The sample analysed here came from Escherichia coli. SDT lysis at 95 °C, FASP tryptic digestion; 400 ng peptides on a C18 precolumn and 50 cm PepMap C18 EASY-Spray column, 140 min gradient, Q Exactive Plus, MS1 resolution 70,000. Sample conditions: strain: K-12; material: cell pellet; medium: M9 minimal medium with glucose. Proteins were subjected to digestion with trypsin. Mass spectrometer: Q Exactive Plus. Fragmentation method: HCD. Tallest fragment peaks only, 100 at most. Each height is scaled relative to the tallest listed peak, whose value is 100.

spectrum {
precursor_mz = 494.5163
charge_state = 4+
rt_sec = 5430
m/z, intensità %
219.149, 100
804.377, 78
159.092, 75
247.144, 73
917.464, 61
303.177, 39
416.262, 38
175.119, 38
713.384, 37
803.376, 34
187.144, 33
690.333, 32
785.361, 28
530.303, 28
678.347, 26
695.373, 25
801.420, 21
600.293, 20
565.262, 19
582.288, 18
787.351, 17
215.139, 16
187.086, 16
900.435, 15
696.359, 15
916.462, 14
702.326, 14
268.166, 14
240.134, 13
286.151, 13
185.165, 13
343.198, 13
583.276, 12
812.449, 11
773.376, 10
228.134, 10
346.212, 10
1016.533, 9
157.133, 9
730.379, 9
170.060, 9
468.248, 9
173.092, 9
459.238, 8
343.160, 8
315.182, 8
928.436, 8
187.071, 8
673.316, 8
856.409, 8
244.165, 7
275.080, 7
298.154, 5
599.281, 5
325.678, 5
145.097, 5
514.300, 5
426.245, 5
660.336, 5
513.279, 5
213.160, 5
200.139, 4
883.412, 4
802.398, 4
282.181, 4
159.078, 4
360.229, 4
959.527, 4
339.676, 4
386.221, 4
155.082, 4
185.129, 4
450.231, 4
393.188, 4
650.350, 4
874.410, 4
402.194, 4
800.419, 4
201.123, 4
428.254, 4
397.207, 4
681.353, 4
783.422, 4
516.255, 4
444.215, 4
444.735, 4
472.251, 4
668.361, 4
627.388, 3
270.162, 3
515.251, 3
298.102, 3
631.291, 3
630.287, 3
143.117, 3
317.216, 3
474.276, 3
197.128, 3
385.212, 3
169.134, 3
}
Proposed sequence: EKLDNLVFVINC(cam)NLQR
Est. probability: 0.99
Competing matches: nothing close
Formula: C86H143N25O26S
Calculated monoisotopic mass: 1974.0357 Da
Precursor error: +0.2 ppm
Intensity explained: 58%
Observed mass: 1974.036 Da
Residues the ladder does not order: E1-N5
Explained peaks: y1 175.119, y2 303.177, y3 416.262, y4 530.303, y5 690.333, y6 804.377, y7 917.464, y7++ 459.238, y8 1016.533, b5 600.293, b6 713.384, b7 812.449, b8 959.527, y2-NH3 286.151, y4-NH3 513.279, y5-NH3 673.316, y6-NH3 787.351, y7-NH3 900.435, b2-H2O 240.134, b4-H2O 468.248, b5-H2O 582.288, b5-NH3 583.276, b6-H2O 695.373, b6-NH3 696.359, int LV-CO 185.165, int NL-CO 200.139, int LV 213.160, int VF-CO 219.149, int NL 228.134, int VF 247.144, int NC(cam) 275.080, int LDN 343.160, int VFV 346.212, int LVF 360.229